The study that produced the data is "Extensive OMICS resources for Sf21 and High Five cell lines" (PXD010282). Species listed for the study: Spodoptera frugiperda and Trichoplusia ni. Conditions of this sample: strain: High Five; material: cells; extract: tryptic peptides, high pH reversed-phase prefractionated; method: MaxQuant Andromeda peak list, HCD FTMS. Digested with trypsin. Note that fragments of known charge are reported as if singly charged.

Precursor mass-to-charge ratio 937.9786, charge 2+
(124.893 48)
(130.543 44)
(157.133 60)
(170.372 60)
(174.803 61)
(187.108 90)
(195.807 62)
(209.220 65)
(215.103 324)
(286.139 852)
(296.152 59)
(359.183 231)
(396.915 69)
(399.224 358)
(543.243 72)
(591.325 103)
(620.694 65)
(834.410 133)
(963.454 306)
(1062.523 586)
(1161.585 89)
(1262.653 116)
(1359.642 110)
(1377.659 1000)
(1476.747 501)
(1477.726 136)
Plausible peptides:
* DVALVDTVVEQDTLW(ox)R 0.70
* none of these 0.30
Neutral mass: 1873.943 Da
Peaks accounted for:
187.108  a2
215.103  b2
286.139  b3
359.183  y2-H2O
399.224  b4
591.325  y4
834.410  y6
963.454  y7
1062.523  y8
1161.585  y9
1359.642  y11-H2O
1377.659  y11
1476.747  y12